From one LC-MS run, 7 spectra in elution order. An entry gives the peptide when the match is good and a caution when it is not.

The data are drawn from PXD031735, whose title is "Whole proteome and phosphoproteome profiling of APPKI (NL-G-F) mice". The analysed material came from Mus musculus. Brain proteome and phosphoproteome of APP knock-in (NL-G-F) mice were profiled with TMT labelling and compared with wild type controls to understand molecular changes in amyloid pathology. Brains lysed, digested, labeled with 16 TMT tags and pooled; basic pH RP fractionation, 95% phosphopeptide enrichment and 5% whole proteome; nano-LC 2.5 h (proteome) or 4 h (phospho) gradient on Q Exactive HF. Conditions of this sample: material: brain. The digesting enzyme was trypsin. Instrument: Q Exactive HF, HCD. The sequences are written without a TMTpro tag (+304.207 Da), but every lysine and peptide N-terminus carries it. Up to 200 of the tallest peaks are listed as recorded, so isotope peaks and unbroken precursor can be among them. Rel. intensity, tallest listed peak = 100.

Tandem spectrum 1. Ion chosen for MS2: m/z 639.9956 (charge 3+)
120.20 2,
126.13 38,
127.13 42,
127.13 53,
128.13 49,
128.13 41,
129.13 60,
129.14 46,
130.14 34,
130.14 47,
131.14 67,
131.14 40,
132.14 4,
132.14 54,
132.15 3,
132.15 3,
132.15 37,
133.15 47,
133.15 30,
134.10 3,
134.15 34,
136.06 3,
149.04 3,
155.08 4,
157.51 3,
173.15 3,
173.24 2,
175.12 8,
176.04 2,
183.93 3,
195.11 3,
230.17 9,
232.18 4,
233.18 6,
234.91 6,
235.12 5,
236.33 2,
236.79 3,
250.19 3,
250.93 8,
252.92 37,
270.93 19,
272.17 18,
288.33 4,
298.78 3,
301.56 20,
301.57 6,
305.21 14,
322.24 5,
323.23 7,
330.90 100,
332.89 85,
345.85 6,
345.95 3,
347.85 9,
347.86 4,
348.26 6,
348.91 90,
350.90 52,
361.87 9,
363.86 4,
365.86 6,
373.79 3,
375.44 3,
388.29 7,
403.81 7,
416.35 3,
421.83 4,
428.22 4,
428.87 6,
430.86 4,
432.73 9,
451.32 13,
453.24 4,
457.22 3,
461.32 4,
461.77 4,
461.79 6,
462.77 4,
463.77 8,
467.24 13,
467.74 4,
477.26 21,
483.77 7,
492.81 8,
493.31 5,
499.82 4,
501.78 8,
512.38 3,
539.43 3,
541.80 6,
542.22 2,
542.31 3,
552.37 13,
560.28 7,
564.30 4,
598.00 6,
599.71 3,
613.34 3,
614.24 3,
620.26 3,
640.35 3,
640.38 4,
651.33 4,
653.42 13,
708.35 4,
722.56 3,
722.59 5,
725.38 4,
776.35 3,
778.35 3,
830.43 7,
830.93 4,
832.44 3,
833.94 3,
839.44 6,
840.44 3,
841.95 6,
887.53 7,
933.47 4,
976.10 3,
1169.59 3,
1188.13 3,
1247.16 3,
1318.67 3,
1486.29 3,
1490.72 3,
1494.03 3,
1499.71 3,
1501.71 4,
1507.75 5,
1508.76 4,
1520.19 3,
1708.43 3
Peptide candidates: {"GDSSGRS(ph)PHTTK": 0.90}
Precursor error: +2.5 ppm; Precursor neutral mass: 1916.965 Da
Fragment annotation: 451.32 y1; 552.37 y2; 653.42 y3; 887.53 y5; 477.26 b2; 564.30 b3; 651.33 b4; 708.35 b5; 432.73 b6²⁺; 933.47 b7-H3PO4; 467.24 b7-H3PO4²⁺; 305.21 intact tag; 126.13 tag reporter; 127.13 tag reporter; 127.13 tag reporter; 128.13 tag reporter; 128.13 tag reporter; 129.13 tag reporter; 129.14 tag reporter; 130.14 tag reporter; 130.14 tag reporter; 131.14 tag reporter; 131.14 tag reporter; 132.14 tag reporter; 132.14 tag reporter; 132.15 tag reporter; 132.15 tag reporter; 132.15 tag reporter; 133.15 tag reporter; 133.15 tag reporter; 134.15 tag reporter; 467.74 b7-H3PO4²⁺+i

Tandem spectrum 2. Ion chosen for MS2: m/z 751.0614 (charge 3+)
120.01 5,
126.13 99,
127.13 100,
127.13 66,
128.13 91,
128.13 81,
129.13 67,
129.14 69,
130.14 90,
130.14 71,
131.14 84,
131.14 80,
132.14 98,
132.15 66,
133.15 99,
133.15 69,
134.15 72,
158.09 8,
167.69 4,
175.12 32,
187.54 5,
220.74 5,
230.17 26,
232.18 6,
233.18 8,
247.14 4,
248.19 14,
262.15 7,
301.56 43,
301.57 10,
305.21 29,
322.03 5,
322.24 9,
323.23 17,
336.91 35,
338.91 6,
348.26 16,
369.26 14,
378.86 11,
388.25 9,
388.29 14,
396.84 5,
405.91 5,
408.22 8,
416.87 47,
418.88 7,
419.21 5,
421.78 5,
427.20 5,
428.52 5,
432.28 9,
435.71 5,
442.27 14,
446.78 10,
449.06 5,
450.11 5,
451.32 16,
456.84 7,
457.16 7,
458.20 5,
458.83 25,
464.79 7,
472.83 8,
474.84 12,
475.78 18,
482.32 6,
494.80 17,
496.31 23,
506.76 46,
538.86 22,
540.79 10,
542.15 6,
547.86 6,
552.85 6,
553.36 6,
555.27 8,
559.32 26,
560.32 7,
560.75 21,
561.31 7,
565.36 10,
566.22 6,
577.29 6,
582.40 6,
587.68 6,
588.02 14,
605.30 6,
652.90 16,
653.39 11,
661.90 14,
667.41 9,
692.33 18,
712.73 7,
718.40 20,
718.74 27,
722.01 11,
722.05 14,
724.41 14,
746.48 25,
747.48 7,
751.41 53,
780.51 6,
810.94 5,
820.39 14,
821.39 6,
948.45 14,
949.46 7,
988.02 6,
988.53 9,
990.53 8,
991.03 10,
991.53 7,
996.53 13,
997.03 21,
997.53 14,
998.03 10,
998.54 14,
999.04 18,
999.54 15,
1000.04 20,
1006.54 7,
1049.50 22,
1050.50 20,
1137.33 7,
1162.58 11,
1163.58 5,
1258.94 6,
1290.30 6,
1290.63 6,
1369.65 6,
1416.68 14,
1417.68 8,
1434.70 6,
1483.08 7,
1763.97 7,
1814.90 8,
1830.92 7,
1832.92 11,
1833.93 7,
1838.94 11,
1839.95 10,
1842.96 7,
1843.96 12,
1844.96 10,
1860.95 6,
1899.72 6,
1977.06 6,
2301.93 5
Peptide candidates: {"KGS(ph)QITQQSTNQSR": 0.99}
Precursor error: +0.4 ppm; Precursor neutral mass: 2250.162 Da
Fragment annotation: 175.12 y1; 262.15 y2; 605.30 y5; 692.33 y6; 820.39 y7; 948.45 y8; 1049.50 y9; 1162.58 y10; 369.26 b1²⁺; 158.09 y1-NH3; 1416.68 y13-H3PO4; 432.28 b3-H3PO4²⁺; 496.31 b4-H3PO4²⁺; 552.85 b5-H3PO4²⁺; 667.41 b7-H3PO4²⁺; 1843.96 b11-H2O; 718.40 precursor-H3PO4³⁺; 305.21 intact tag; 126.13 tag reporter; 127.13 tag reporter; 127.13 tag reporter; 128.13 tag reporter; 128.13 tag reporter; 129.13 tag reporter; 129.14 tag reporter; 130.14 tag reporter; 130.14 tag reporter; 131.14 tag reporter; 131.14 tag reporter; 132.14 tag reporter; 132.15 tag reporter; 133.15 tag reporter; 133.15 tag reporter; 134.15 tag reporter; 553.36 b5-H3PO4²⁺+i; 718.74 precursor-H3PO4³⁺+i; 821.39 y7+i; 949.46 y8+i; 1050.50 y9+i; 1163.58 y10+i; 1417.68 y13-H3PO4+i; 1844.96 b11-H2O+i

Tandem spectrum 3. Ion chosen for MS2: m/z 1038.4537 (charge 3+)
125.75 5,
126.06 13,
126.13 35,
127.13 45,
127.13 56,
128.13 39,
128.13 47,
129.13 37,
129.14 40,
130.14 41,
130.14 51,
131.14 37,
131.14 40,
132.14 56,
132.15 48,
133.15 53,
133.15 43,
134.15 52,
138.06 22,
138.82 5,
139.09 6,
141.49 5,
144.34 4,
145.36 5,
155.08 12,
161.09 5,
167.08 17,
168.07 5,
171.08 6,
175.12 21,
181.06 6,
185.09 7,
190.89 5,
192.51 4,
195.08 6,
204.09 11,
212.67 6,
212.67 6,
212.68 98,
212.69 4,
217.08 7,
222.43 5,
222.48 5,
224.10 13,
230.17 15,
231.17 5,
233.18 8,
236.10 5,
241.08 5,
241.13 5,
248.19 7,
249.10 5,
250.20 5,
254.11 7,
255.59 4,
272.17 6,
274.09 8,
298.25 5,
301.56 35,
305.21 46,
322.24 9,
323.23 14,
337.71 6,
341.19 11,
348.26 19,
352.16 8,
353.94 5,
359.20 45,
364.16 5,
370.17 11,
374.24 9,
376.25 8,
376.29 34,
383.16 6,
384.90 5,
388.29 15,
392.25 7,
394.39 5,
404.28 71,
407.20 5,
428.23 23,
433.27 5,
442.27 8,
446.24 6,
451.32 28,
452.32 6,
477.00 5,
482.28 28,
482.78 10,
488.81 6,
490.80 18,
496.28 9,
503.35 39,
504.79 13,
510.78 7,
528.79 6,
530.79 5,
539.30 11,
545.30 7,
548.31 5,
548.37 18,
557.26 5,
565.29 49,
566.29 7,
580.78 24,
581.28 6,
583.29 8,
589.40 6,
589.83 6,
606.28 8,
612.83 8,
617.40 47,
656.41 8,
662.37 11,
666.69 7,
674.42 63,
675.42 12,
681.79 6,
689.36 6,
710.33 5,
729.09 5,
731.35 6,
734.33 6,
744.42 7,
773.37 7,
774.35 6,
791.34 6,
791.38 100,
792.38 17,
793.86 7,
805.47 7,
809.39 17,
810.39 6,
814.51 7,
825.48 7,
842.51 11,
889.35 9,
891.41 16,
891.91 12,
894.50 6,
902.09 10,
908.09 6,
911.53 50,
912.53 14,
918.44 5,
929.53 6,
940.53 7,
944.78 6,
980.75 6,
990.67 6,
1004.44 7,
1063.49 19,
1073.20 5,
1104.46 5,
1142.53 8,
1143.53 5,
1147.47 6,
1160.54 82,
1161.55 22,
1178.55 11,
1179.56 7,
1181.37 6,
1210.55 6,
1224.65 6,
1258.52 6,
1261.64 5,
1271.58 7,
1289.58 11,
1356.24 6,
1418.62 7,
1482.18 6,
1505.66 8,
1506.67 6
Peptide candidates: {"VVNGPAS(ph)PSESTSEEPGSQPEHS(ph)PSR": 0.90, "VVNGPASPS(ph)ESTSEEPGSQPEHS(ph)PSR": 0.05}
Precursor error: +1.4 ppm; Precursor neutral mass: 3112.339 Da
Fragment annotation under the best match: 175.12 y1; 359.20 y3; 889.35 y7; 1258.52 y11; 404.28 b1; 503.35 b2; 617.40 b3; 674.42 b4; 842.51 b6; 341.19 y3-H2O; 428.23 y4-H3PO4; 565.29 y5-H3PO4; 791.38 y7-H3PO4; 1063.49 y10-H3PO4; 1160.54 y11-H3PO4; 580.78 y11-H3PO4²⁺; 1289.58 y12-H3PO4; 1418.62 y13-H3PO4; 1505.66 y14-H3PO4; 656.41 b4-H2O; 825.48 b6-NH3; 911.53 b7-H3PO4; 1224.65 b10-H3PO4; 376.29 a1; 589.40 a3; 814.51 a6; 155.08 int. GP; 167.08 int. PS-H2O; 185.09 int. PS; 217.08 int. SE; 364.16 int. PEH; 370.17 int. PGSQ; 305.21 intact tag; 126.13 tag reporter; 127.13 tag reporter; 127.13 tag reporter; 128.13 tag reporter; 128.13 tag reporter; 129.13 tag reporter; 129.14 tag reporter; 130.14 tag reporter; 130.14 tag reporter; 131.14 tag reporter; 131.14 tag reporter; 132.14 tag reporter; 132.15 tag reporter; 133.15 tag reporter; 133.15 tag reporter; 134.15 tag reporter; 566.29 y5-H3PO4+i; 581.28 y11-H3PO4²⁺+i; 675.42 b4+i; 792.38 y7-H3PO4+i; 912.53 b7-H3PO4+i; 1161.55 y11-H3PO4+i; 1506.67 y14-H3PO4+i

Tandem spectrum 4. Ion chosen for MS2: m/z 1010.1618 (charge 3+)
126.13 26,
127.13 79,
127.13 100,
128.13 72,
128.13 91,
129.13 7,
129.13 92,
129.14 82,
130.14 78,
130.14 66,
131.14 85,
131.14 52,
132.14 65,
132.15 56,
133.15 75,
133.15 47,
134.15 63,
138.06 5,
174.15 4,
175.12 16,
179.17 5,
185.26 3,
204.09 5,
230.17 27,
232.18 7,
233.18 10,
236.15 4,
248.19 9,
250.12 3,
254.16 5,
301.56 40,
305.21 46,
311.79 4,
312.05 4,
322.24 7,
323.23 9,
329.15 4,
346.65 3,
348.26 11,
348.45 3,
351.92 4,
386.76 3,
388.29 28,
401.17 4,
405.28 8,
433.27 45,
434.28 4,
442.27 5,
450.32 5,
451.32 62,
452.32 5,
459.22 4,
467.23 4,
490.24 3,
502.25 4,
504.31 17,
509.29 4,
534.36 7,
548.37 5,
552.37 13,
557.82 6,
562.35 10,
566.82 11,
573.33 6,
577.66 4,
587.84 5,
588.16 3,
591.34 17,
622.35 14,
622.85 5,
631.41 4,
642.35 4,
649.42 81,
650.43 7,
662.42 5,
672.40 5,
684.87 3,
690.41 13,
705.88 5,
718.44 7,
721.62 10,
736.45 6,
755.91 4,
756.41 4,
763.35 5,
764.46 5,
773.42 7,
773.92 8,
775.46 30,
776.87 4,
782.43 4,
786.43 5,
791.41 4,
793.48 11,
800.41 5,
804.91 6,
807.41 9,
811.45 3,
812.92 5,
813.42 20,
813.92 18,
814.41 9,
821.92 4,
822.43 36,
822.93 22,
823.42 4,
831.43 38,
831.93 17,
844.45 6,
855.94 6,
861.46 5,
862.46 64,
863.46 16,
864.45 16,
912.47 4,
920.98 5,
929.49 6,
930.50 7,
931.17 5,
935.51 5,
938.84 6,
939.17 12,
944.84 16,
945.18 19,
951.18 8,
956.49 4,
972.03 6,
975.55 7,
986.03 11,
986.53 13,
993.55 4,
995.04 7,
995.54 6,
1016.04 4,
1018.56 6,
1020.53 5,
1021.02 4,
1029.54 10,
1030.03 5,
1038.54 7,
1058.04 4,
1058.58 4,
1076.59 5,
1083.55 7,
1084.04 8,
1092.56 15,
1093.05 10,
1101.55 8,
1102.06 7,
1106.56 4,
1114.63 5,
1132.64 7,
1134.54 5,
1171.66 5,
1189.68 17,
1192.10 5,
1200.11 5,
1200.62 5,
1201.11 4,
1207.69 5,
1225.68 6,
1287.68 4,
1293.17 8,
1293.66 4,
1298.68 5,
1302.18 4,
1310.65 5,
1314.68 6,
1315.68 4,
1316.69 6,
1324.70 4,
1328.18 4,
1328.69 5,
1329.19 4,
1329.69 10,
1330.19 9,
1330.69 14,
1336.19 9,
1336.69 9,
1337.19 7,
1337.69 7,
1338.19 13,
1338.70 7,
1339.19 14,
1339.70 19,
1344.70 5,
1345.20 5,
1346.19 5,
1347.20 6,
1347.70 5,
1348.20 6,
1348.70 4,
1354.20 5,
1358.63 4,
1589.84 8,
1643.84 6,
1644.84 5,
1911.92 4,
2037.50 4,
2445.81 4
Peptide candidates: {"QASVGDRRS(ph)PSTDITAEGS(ph)PTK": 0.90, "QASVGDRRS(ph)PSTDIT(ph)AEGSPTK": 0.05}
Precursor error: +2.5 ppm; Precursor neutral mass: 3027.464 Da
Fragment annotation under the best match: 451.32 y1; 552.37 y2; 649.42 y3; 433.27 b1; 504.31 b2; 591.34 b3; 690.41 b4; 862.46 b6; 1018.56 b7; 587.84 b8²⁺; 534.36 y2-H2O; 631.41 y3-H2O; 718.44 y4-H3PO4; 775.46 y5-H3PO4; 975.55 y7-H3PO4; 1076.59 y8-H3PO4; 1189.68 y9-H3PO4; 1589.84 y13-H3PO4; 573.33 b3-H2O; 672.40 b4-H2O; 844.45 b6-H2O; 622.35 b9-H3PO4²⁺; 1643.84 b13-H3PO4; 822.43 b13-H3PO4²⁺; 929.49 b15-H3PO4²⁺; 1029.54 b17-H3PO4²⁺; 1058.04 b18-H3PO4²⁺; 405.28 a1; 662.42 a4; 401.17 int. PSTD; 305.21 intact tag; 126.13 tag reporter; 127.13 tag reporter; 127.13 tag reporter; 128.13 tag reporter; 128.13 tag reporter; 129.13 tag reporter; 129.13 tag reporter; 129.14 tag reporter; 130.14 tag reporter; 130.14 tag reporter; 131.14 tag reporter; 131.14 tag reporter; 132.14 tag reporter; 132.15 tag reporter; 133.15 tag reporter; 133.15 tag reporter; 134.15 tag reporter; 434.28 b1+i; 452.32 y1+i; 622.85 b9-H3PO4²⁺+i; 650.43 y3+i; 822.93 b13-H3PO4²⁺+i; 823.42 b13-H3PO4²⁺+2i; 863.46 b6+i; 1644.84 b13-H3PO4+i

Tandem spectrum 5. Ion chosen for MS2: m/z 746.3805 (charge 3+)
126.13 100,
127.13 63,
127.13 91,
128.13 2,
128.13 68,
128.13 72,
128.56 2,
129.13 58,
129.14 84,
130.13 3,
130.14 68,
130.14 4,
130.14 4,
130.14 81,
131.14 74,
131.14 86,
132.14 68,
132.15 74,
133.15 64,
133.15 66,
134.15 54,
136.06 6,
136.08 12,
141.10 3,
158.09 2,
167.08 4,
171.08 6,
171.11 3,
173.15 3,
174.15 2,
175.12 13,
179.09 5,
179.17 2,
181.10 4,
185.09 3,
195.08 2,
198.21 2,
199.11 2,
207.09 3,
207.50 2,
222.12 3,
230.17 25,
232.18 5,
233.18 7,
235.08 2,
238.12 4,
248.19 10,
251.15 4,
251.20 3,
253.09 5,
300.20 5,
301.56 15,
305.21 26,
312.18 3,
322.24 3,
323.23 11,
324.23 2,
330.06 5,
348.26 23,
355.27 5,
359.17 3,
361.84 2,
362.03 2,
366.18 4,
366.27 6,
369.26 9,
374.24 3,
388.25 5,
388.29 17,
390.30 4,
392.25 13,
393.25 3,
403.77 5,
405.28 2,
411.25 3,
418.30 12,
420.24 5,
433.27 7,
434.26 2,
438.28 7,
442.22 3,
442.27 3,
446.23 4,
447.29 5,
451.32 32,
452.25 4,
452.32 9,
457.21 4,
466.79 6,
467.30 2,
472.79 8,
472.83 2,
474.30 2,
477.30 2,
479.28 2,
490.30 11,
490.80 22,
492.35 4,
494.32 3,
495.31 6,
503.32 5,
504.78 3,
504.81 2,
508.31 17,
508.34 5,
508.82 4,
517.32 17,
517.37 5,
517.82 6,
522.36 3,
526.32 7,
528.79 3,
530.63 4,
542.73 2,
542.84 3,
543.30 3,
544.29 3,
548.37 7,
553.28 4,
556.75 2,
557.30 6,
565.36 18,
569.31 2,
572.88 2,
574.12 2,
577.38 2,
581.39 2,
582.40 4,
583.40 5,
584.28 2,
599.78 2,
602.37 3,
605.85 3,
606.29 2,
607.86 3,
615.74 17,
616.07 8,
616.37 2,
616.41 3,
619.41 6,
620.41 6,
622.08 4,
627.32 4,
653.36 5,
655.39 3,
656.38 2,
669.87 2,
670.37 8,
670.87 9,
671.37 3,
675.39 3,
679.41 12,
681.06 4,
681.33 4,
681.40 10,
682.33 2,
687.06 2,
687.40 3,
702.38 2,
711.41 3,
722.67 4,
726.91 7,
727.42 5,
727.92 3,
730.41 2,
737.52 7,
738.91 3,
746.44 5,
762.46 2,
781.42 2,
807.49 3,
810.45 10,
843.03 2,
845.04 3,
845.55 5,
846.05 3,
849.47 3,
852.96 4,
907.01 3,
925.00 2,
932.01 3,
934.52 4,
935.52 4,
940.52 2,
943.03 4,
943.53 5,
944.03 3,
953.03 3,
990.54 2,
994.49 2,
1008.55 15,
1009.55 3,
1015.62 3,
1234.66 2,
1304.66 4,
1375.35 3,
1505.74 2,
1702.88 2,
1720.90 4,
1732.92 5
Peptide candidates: {"KS(ph)SGT(ph)PTMNGGK": 0.75, "KSS(ph)GT(ph)PTMNGGK": 0.15, "KS(ph)SGTPT(ph)MNGGK": 0.05}
Precursor neutral mass: 2236.120 Da
Fragment annotation under the best match: 451.32 y1; 508.34 y2; 565.36 y3; 679.41 y4; 810.45 y5; 1008.55 y7; 504.78 y7²⁺; 737.52 b1; 369.26 b1²⁺; 990.54 y7-H2O; 403.77 b2-H3PO4²⁺; 447.29 b3-H3PO4²⁺; 606.29 b5-H2O²⁺; 305.21 intact tag; 126.13 tag reporter; 127.13 tag reporter; 127.13 tag reporter; 128.13 tag reporter; 128.13 tag reporter; 128.13 tag reporter; 129.13 tag reporter; 129.14 tag reporter; 130.13 tag reporter; 130.14 tag reporter; 130.14 tag reporter; 130.14 tag reporter; 130.14 tag reporter; 131.14 tag reporter; 131.14 tag reporter; 132.14 tag reporter; 132.15 tag reporter; 133.15 tag reporter; 133.15 tag reporter; 134.15 tag reporter; 452.32 y1+i; 1009.55 y7+i

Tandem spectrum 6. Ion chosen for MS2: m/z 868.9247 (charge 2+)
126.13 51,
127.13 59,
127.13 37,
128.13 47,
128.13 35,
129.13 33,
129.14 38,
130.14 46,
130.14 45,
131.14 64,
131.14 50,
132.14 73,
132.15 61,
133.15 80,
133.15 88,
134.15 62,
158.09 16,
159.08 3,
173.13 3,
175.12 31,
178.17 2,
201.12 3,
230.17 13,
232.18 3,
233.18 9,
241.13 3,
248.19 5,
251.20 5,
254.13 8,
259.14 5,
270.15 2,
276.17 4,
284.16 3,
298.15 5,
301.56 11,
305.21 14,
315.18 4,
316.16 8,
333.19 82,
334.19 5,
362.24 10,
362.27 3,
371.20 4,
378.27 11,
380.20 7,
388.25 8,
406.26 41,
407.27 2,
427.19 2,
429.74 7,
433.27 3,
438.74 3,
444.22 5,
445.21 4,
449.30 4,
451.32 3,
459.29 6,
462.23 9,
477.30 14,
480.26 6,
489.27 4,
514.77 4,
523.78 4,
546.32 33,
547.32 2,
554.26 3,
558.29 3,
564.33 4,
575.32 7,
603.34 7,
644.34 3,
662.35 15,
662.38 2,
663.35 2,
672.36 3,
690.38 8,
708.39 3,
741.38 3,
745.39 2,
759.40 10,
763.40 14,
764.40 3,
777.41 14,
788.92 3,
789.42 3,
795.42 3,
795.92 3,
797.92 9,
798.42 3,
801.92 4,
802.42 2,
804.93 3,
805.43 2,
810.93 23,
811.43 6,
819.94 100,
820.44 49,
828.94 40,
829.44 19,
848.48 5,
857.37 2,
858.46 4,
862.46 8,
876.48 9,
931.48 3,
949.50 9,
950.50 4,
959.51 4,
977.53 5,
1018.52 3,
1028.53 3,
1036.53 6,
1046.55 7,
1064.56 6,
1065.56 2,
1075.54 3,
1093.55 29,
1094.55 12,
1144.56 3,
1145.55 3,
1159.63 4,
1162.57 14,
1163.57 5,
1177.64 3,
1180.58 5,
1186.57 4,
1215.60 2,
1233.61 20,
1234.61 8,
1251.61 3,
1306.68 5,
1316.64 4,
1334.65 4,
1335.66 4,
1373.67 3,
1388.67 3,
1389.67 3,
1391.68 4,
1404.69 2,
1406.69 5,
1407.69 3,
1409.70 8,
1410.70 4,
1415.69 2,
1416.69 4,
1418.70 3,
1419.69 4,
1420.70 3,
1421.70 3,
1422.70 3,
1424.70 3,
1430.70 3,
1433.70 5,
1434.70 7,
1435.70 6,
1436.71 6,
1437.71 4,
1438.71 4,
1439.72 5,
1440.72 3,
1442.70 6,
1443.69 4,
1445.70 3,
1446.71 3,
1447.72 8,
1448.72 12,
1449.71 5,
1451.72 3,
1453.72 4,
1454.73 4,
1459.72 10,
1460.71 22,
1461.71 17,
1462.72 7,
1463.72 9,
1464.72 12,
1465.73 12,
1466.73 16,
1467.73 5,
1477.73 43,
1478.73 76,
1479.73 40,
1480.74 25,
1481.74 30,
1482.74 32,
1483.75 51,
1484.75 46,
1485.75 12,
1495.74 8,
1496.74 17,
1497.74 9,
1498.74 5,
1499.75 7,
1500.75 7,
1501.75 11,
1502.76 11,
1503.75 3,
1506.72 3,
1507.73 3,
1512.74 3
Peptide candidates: {"TAS(ph)GSSVTSLEGTR": 0.95}
Precursor error: +2.0 ppm; Precursor neutral mass: 1735.835 Da
Fragment annotation: 175.12 y1; 276.17 y2; 333.19 y3; 462.23 y4; 575.32 y5; 662.35 y6; 763.40 y7; 862.46 y8; 949.50 y9; 1036.53 y10; 1093.55 y11; 406.26 b1; 477.30 b2; 158.09 y1-NH3; 259.14 y2-NH3; 315.18 y3-H2O; 316.16 y3-NH3; 444.22 y4-H2O; 445.21 y4-NH3; 558.29 y5-NH3; 644.34 y6-H2O; 745.39 y7-H2O; 931.48 y9-H2O; 1018.52 y10-H2O; 1075.54 y11-H2O; 1162.57 y12-H3PO4; 1233.61 y13-H3PO4; 459.29 b2-H2O; 546.32 b3-H3PO4; 603.34 b4-H3PO4; 690.38 b5-H3PO4; 777.41 b6-H3PO4; 857.37 b6-H2O; 876.48 b7-H3PO4; 977.53 b8-H3PO4; 1064.56 b9-H3PO4; 1177.64 b10-H3PO4; 1306.68 b11-H3PO4; 378.27 a1; 449.30 a2; 819.94 precursor-H3PO4²⁺; 159.08 int. GT; 173.13 int. VT-CO; 201.12 int. VT; 305.21 intact tag; 126.13 tag reporter; 127.13 tag reporter; 127.13 tag reporter; 128.13 tag reporter; 128.13 tag reporter; 129.13 tag reporter; 129.14 tag reporter; 130.14 tag reporter; 130.14 tag reporter; 131.14 tag reporter; 131.14 tag reporter; 132.14 tag reporter; 132.15 tag reporter; 133.15 tag reporter; 133.15 tag reporter; 134.15 tag reporter; 334.19 y3+i; 407.27 b1+i; 547.32 b3-H3PO4+i; 663.35 y6+i; 764.40 y7+i; 820.44 precursor-H3PO4²⁺+i; 950.50 y9+i; 1065.56 b9-H3PO4+i; 1094.55 y11+i; 1163.57 y12-H3PO4+i; 1234.61 y13-H3PO4+i

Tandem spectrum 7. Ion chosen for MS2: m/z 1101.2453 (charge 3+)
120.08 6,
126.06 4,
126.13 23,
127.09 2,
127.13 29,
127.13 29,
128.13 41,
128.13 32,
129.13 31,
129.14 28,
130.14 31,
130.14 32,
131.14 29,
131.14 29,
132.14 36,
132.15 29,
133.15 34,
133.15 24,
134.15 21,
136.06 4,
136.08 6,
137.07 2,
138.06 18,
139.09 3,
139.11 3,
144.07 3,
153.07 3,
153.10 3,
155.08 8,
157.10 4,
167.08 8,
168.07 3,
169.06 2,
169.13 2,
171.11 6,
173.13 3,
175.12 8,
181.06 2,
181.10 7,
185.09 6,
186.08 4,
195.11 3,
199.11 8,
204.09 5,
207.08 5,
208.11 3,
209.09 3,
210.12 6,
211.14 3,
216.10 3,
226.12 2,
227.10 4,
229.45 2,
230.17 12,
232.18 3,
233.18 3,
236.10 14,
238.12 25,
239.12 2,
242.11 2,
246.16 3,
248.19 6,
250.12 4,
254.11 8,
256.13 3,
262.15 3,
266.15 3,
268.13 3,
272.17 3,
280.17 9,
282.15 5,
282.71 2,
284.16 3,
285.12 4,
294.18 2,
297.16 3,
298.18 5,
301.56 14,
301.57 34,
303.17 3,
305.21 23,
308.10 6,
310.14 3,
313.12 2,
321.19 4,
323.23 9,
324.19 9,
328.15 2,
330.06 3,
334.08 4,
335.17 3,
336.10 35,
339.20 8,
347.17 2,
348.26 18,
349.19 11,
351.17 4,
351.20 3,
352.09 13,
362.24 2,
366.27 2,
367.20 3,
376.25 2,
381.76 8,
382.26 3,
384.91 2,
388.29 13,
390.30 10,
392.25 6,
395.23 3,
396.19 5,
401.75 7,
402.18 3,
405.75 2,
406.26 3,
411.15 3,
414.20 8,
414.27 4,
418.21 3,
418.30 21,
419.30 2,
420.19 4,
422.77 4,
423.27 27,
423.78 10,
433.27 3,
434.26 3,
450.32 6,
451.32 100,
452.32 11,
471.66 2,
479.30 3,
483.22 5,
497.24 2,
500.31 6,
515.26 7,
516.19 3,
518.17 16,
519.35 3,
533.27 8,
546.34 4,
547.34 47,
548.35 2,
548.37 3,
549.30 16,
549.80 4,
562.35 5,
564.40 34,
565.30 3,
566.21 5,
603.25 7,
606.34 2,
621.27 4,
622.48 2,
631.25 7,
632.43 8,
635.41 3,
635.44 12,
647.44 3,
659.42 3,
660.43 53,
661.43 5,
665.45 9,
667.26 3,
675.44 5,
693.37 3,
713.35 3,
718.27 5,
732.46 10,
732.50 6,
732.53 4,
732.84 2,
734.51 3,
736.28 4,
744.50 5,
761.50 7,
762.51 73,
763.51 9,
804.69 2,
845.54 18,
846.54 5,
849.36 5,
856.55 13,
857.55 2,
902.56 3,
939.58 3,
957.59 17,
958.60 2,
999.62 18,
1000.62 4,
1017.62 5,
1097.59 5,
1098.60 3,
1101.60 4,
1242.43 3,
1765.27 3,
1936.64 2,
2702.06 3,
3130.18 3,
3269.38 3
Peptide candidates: {"IEIPVTPTSQSVPSS(ph)PSIPGT(ph)PTLK": 0.35, "IEIPVTPTSQSVPSSPS(ph)IPGT(ph)PTLK": 0.10, "IEIPVTPTS(ph)QSVPSSPSIPGT(ph)PTLK": 0.10, "IEIPVTPT(ph)SQSVPSSPSIPGT(ph)PTLK": 0.10}
Precursor neutral mass: 3300.714 Da
Fragment annotation under the best match: 451.32 y1; 564.40 y2; 282.71 y2²⁺; 665.45 y3; 762.51 y4; 381.76 y4²⁺; 1097.59 y7; 549.30 y7²⁺; 418.30 b1; 547.34 b2; 660.43 b3; 856.55 b5; 957.59 b6; 647.44 y3-H2O; 744.50 y4-H2O; 845.54 y5-H3PO4; 423.27 y5-H3PO4²⁺; 902.56 y6-H3PO4; 999.62 y7-H3PO4; 500.31 y7-H3PO4²⁺; 939.58 b6-H2O; 390.30 a1; 519.35 a2; 632.43 a3; 127.09 int. PG-CO; 155.08 int. PG; 157.10 int. PS-CO; 167.08 int. PS-H2O; 171.11 int. TP-CO; 181.10 int. TP-H2O; 185.09 int. PS; 199.11 int. TP; 211.14 int. IP; 216.10 int. SQ; 266.15 int. SVP-H2O; 280.17 int. PVT-H2O; 284.16 int. SVP; 298.18 int. PVT; 334.08 int. PSS(ph)-H2O; 336.10 int. PGT(ph); 352.09 int. PSS(ph); 395.23 int. PVTP; 414.20 int. PTSQ; 305.21 intact tag; 126.13 tag reporter; 127.13 tag reporter; 127.13 tag reporter; 128.13 tag reporter; 128.13 tag reporter; 129.13 tag reporter; 129.14 tag reporter; 130.14 tag reporter; 130.14 tag reporter; 131.14 tag reporter; 131.14 tag reporter; 132.14 tag reporter; 132.15 tag reporter; 133.15 tag reporter; 133.15 tag reporter; 134.15 tag reporter; 382.26 y4²⁺+i; 419.30 b1+i; 423.78 y5-H3PO4²⁺+i; 452.32 y1+i; 548.35 b2+i; 549.80 y7²⁺+i; 661.43 b3+i; 763.51 y4+i; 846.54 y5-H3PO4+i; 857.55 b5+i; 958.60 b6+i; 1000.62 y7-H3PO4+i; 1098.60 y7+i